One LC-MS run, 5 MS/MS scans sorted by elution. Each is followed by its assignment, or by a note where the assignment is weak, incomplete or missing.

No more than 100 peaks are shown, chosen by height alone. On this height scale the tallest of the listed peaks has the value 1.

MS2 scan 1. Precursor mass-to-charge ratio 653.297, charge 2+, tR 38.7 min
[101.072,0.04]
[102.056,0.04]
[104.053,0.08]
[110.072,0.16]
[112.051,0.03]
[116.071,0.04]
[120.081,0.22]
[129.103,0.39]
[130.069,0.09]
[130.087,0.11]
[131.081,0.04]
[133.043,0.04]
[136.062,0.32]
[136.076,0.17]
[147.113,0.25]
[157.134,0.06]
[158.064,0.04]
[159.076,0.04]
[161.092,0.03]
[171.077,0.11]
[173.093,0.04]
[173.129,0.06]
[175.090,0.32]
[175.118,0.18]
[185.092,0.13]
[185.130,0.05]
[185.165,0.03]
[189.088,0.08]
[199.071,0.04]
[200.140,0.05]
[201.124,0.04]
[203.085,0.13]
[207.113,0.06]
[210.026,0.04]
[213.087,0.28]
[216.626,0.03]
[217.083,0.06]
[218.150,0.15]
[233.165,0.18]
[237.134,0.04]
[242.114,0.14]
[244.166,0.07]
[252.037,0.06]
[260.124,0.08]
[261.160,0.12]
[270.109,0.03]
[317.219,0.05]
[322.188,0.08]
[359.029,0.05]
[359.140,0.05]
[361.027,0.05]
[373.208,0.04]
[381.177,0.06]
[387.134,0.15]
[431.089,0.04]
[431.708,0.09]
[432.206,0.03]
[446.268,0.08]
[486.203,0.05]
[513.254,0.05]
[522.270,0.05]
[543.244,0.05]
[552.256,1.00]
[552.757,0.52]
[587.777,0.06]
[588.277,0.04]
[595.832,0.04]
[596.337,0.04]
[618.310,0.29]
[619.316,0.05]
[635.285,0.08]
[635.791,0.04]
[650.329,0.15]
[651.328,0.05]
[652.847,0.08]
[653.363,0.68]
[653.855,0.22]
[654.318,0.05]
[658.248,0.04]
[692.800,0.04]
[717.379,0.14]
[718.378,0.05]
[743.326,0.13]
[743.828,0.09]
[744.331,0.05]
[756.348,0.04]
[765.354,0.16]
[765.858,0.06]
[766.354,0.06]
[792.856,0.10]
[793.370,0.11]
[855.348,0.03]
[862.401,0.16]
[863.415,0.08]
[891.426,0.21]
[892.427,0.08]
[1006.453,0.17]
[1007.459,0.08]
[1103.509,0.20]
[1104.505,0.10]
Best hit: MAPDC(+71.04)VGDEVAK (confidence 75%)
Peak annotations: 147.11 y(1); 218.15 y(2); 317.22 y(3); 618.31 y(6); 717.38 y(7); 891.43 y(8); 1006.45 y(9); 1103.51 y(10); 552.26 y(10)(2+); 587.78 y(11)(2+); 203.09 b(2); 129.10 y(1)-18; 130.09 y(1)-17; 200.14 y(2)-18; 201.12 y(2)-17; 175.09 a(2); 387.13 int. PDC(+71.04); 486.20 int. PDC(+71.04)V; 658.25 int. PDC(+71.04)VGD; 102.06 imm. E; 104.05 imm. M; 552.76 y(10)(2+) isotope; 588.28 y(11)(2+) isotope; 619.32 y(6) isotope; 718.38 y(7) isotope; 892.43 y(8) isotope; 1007.46 y(9) isotope; 1104.51 y(10) isotope

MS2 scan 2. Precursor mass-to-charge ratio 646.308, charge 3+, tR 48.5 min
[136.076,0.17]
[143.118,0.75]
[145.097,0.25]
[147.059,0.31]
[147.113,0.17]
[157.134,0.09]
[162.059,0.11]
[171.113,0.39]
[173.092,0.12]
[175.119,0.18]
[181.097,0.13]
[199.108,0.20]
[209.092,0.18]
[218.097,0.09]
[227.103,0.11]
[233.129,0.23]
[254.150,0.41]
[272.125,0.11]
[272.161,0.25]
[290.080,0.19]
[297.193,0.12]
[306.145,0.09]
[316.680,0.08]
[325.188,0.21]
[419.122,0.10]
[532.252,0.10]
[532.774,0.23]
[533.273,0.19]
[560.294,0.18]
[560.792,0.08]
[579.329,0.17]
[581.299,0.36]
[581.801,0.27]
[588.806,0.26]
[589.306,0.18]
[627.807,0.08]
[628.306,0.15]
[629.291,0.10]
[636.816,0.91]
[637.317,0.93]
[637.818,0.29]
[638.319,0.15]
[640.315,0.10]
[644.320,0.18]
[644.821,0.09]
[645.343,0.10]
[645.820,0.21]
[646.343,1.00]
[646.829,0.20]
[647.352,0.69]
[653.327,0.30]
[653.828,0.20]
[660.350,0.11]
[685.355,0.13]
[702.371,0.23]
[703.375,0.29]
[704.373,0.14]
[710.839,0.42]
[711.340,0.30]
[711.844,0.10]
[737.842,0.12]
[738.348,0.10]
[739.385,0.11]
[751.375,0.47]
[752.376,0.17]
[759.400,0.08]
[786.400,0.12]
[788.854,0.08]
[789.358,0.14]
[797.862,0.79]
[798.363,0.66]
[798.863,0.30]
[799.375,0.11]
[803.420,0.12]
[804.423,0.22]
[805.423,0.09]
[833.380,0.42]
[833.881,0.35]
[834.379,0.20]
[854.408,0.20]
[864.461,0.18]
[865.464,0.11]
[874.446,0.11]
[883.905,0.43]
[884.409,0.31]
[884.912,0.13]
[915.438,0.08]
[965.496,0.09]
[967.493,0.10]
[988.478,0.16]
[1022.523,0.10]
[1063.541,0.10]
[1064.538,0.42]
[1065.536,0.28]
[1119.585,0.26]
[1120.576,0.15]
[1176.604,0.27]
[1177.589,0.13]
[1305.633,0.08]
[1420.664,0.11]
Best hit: GLTAC(+71.04)DEGPGTIGDRFEK (confidence 90%)
Peak annotations: 147.11 y(1); 579.33 y(4); 751.38 y(6); 864.46 y(7); 965.50 y(8); 1022.52 y(9); 1119.59 y(10); 560.29 y(10)(2+); 1176.60 y(11); 588.81 y(11)(2+); 1305.63 y(12); 653.33 y(12)(2+); 1420.66 y(13); 710.84 y(13)(2+); 797.86 y(14)(2+); 833.38 y(15)(2+); 883.91 y(16)(2+); 171.11 b(2); 272.16 b(3); 644.32 y(12)-18(2+); 788.85 y(14)-18(2+); 789.36 y(14)-17(2+); 254.15 b(3)-18; 325.19 b(4)-18; 143.12 a(2); 145.10 int. TA-28; 173.09 int. TA; 290.08 int. C(+71.04)D; 419.12 int. C(+71.04)DE; 560.79 y(10)(2+) isotope; 589.31 y(11)(2+) isotope; 644.82 y(12)-18(2+) isotope; 653.83 y(12)(2+) isotope; 711.34 y(13)(2+) isotope; 711.84 y(13)(2+) 2nd isotope; 752.38 y(6) isotope; 798.36 y(14)(2+) isotope; 798.86 y(14)(2+) 2nd isotope; 833.88 y(15)(2+) isotope; 834.38 y(15)(2+) 2nd isotope; 865.46 y(7) isotope; 884.41 y(16)(2+) isotope; 884.91 y(16)(2+) 2nd isotope

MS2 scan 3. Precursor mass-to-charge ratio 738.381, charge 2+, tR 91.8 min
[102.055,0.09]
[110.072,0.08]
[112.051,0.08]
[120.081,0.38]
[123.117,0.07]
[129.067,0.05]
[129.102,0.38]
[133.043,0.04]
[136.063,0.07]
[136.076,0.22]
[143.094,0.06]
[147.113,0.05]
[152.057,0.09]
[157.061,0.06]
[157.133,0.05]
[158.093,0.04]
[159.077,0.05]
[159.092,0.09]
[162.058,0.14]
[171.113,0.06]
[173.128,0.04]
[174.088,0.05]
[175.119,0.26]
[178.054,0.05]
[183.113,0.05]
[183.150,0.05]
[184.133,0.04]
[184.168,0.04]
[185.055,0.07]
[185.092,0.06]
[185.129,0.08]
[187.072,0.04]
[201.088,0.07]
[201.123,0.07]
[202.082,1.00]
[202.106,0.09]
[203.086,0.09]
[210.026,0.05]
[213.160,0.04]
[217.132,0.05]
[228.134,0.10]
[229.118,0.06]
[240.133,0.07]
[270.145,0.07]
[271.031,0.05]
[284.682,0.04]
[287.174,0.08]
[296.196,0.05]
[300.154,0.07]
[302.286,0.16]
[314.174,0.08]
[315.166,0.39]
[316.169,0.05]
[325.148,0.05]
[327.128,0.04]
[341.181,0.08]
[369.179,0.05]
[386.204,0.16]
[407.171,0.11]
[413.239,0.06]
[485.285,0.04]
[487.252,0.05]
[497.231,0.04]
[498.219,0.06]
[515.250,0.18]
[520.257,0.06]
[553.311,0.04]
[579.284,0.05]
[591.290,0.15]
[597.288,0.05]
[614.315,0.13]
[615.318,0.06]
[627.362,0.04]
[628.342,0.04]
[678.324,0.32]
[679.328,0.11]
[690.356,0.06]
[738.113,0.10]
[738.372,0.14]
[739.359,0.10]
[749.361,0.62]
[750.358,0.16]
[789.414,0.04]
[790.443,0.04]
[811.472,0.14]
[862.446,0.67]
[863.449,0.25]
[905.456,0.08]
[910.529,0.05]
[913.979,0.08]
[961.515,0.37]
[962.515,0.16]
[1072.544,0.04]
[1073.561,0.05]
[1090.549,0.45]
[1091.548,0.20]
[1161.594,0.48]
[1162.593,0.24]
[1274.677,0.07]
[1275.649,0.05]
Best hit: SNIAEVLASALCER (confidence 99%)
Peak annotations: 175.12 y(1); 407.17 y(3); 520.26 y(4); 591.29 y(5); 678.32 y(6); 749.36 y(7); 862.45 y(8); 961.52 y(9); 1090.55 y(10); 1161.59 y(11); 1274.68 y(12); 202.08 b(2); 315.17 b(3); 386.20 b(4); 515.25 b(5); 614.32 b(6); 158.09 y(1)-17; 1072.54 y(10)-18; 185.06 b(2)-17; 369.18 b(4)-17; 497.23 b(5)-18; 498.22 b(5)-17; 597.29 b(6)-17; 174.09 a(2); 287.17 a(3); 487.25 a(5); 157.13 int. IA-28; 159.08 int. AS; 185.13 int. IA; 201.09 int. AE; 201.12 int. EV-28; 213.16 int. VL; 228.13 int. NI; 229.12 int. EV; 300.15 int. AEV; 314.17 int. IAE; 413.24 int. IAEV; 102.06 imm. E; 203.09 b(2) isotope; 316.17 b(3) isotope; 615.32 b(6) isotope; 679.33 y(6) isotope; 750.36 y(7) isotope; 863.45 y(8) isotope; 962.52 y(9) isotope; 1091.55 y(10) isotope; 1162.59 y(11) isotope

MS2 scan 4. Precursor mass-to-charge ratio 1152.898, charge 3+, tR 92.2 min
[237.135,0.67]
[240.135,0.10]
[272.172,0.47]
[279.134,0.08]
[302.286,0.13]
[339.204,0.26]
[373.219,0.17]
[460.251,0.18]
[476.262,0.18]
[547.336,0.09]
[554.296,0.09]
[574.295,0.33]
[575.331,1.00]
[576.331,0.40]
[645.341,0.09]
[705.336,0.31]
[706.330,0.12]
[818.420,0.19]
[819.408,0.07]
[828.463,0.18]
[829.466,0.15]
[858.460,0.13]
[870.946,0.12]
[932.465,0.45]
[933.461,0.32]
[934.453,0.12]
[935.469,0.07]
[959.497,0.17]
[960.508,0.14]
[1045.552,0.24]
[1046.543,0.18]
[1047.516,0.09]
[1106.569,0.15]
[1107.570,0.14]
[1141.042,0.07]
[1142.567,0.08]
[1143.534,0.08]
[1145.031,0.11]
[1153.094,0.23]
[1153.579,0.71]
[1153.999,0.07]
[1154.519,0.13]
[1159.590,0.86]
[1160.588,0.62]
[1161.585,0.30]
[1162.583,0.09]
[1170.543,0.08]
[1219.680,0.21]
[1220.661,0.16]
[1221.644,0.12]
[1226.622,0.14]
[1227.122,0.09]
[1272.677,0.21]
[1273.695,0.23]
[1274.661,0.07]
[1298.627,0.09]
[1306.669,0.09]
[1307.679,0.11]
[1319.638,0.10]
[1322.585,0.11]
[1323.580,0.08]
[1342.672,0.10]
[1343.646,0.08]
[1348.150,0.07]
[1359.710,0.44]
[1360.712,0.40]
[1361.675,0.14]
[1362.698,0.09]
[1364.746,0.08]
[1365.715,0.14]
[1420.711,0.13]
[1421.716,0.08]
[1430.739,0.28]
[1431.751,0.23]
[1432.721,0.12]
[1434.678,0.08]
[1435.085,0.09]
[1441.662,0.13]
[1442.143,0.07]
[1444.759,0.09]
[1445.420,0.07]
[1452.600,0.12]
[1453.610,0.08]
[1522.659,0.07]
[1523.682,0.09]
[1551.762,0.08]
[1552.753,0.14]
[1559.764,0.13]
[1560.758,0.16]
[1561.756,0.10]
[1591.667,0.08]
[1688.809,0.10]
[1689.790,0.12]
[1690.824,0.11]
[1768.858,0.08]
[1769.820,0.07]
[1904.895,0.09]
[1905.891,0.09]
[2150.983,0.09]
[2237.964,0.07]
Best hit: HVPAAVPGVMFLSGGMSEEEASINLNLMNSTPR picked at isotope +1 (confidence 99%)
Peak annotations: 272.17 y(2); 373.22 y(3); 460.25 y(4); 574.30 y(5); 705.34 y(6); 818.42 y(7); 932.47 y(8); 1045.55 y(9); 1159.59 y(10); 1272.68 y(11); 1359.71 y(12); 1430.74 y(13); 1559.76 y(14); 1688.81 y(15); 1904.90 y(17); 237.14 b(2); 476.26 b(5); 575.33 b(6); 828.46 b(9); 959.50 b(10); 1106.57 b(11); 1219.68 b(12); 1551.76 b(16); 1319.64 b(26)(2+); 279.13 y(5)-17(2+); 1142.57 y(10)-17; 1342.67 y(12)-17; 1552.75 y(30)-18(2+); 547.34 a(6); 240.14 int. PAA; 339.20 int. VPAA; 645.34 int. PGVMFL; 576.33 b(6) isotope; 829.47 b(9) isotope; 933.46 y(8) isotope; 960.51 b(10) isotope; 1107.57 b(11) isotope; 1160.59 y(10) isotope; 1161.59 y(10) 2nd isotope; 1162.58 y(10) 3rd isotope; 1360.71 y(12) isotope; 1431.75 y(13) isotope; 1560.76 y(14) isotope; 1561.76 y(14) 2nd isotope; 1905.89 y(17) isotope

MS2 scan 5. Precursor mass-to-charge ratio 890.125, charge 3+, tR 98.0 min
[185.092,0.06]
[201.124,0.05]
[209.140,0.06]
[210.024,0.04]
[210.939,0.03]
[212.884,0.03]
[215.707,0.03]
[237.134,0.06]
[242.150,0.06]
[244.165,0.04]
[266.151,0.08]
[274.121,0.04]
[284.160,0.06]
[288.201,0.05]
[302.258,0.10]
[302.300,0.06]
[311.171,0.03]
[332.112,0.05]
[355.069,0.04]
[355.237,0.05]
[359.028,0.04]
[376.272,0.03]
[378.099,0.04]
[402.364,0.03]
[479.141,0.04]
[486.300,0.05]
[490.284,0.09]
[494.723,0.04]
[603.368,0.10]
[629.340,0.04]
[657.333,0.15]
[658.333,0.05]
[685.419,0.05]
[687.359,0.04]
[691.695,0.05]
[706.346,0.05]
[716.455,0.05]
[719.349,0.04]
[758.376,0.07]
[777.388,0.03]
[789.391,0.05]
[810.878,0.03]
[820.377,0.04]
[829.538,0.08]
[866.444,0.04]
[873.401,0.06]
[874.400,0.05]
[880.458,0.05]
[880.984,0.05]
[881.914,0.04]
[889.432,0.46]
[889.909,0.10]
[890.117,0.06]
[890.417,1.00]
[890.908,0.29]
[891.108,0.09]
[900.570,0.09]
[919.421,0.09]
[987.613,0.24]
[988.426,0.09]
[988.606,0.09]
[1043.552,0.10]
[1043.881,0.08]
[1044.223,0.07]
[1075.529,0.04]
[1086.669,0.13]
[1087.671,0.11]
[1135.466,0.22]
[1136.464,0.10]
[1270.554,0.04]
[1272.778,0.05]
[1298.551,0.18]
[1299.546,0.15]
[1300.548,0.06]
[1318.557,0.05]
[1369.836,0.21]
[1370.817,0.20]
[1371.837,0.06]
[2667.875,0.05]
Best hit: HVTYGVTDDM(+15.99)YPSVVSALLITLEK picked at isotope +1 (confidence 99%)
Peak annotations: 490.28 y(4); 603.37 y(5); 716.46 y(6); 829.54 y(7); 900.57 y(8); 987.61 y(9); 1086.67 y(10); 1272.78 y(12); 1369.84 y(13); 685.42 y(13)(2+); 237.13 b(2); 657.33 b(6); 758.38 b(7); 873.40 b(8); 988.43 b(9); 494.72 b(9)(2+); 1135.47 b(10); 1298.55 b(11); 1075.53 y(20)-17(2+); 209.14 a(2); 629.34 a(6); 185.09 int. PS; 201.12 int. VT; 266.15 int. PSV-18; 284.16 int. PSV; 479.14 int. TDDM(+15.99); 658.33 b(6) isotope; 874.40 b(8) isotope; 1087.67 y(10) isotope; 1136.46 b(10) isotope; 1299.55 b(11) isotope; 1300.55 b(11) 2nd isotope

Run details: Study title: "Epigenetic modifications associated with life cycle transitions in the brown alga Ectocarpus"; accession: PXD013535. Species of origin: Ectocarpus siliculosus. Conditions of this sample: strain: Ec32; material: histones from isolated nuclei; extract: acid-extracted histones, SDS-PAGE gel band, protease digest. The peptides result from digestion with trypsin. Setup: Q Exactive HF-X, HCD.